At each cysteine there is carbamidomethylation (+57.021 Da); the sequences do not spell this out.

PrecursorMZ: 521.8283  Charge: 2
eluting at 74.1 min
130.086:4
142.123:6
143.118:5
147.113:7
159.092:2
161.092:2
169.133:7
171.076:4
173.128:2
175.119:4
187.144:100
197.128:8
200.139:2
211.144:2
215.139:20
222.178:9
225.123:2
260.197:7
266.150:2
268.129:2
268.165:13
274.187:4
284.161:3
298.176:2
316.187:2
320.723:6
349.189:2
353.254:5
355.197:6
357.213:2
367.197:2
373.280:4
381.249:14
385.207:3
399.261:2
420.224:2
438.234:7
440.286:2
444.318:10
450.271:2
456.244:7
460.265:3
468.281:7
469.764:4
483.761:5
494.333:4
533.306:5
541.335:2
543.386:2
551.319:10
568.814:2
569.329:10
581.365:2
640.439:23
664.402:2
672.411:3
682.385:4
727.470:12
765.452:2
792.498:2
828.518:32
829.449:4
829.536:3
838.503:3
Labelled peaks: y1 +K 147.113, y2 +I 260.197, y3 +L 373.280, y4 +A 444.318, y5 +V 543.386, y6 +P 640.439, y6++ 320.723, y7 +S 727.470, y8 +T 828.518, b2 +TL 215.139, b3 +T 316.187, y1-NH3 130.086, b2-H2O 197.128, b3-H2O 298.176, b4-H2O 385.207, b8-H2O 765.452, a2 187.144, internal-SPV-H2O 266.150, internal-PVA 268.165, internal-SPV 284.161, internal-SPVA 355.197, internal-PVAL 381.249, internal-PVALI 494.333
Top hit: TLTSPVALIK
Confidence: 0.99
Modified residues: none
Formula: C48H87N11O14
Monoisotopic mass: 1041.6434 Da
Matched intensity: 65%
Bonds covered: 8 of 9
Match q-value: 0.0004
Protein: Phosphoinositide phospholipase C (KK1_020083, A0A151U975)
Protein positions: 701-710
Taxon: Cajanus cajan

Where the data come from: Origin (species): Cajanus cajan. Conditions of this sample: material: leaf. The digest was prepared with trypsin. The spectra were recorded on Q Exactive HF.